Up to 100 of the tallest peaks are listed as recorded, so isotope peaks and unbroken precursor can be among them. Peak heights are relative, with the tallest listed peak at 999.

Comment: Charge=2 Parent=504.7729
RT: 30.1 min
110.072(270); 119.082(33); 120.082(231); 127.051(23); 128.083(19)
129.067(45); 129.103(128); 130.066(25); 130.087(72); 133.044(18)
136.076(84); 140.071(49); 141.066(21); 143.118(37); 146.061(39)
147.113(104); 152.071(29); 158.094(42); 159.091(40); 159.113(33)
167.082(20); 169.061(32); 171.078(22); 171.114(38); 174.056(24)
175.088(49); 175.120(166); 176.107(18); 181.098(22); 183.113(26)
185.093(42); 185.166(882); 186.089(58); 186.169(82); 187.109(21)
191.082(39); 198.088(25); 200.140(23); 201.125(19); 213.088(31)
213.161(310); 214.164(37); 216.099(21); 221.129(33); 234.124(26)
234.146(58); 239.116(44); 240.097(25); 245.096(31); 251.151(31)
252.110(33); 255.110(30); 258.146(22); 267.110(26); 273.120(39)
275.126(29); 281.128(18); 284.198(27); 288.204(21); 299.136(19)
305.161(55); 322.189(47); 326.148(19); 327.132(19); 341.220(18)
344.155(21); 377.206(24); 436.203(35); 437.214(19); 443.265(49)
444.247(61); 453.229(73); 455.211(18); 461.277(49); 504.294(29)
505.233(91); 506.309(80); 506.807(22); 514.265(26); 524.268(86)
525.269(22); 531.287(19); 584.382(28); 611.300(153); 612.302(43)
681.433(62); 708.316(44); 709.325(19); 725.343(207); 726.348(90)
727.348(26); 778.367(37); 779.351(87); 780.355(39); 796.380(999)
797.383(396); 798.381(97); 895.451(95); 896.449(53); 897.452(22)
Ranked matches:
  LVANSAMFR 99%
Calculated mass: 1007.5222 Da
Mass error: +8.9 ppm
Matched intensity: 65%
Bonds covered: 8 of 8
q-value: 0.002
Residues the ladder does not order: none
Fragment assignments:
175.120 y1
322.189 y2
453.229 y3
524.268 y4
611.300 y5
725.343 y6
796.380 y7
895.451 y8
213.161 b2
284.198 b3
158.094 y1-NH3
305.161 y2-NH3
436.203 y3-NH3
708.316 y6-NH3
778.367 y7-H2O
779.351 y7-NH3
185.166 a2
143.118 int. VA-CO
171.114 int. VA
186.089 int. AN
255.110 int. ANS-H2O
273.120 int. ANS
120.082 F immonium
186.169 a2 isotope
214.164 b2 isotope
525.269 y4 isotope
612.302 y5 isotope
709.325 y6-NH3 isotope
726.348 y6 isotope
727.348 y6 2nd isotope
780.355 y7-NH3 isotope
797.383 y7 isotope
798.381 y7 2nd isotope
896.449 y8 isotope
897.452 y8 2nd isotope

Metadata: The peptides result from digestion with trypsin. Fragmentation by HCD; spectra measured on Q Exactive HF-X.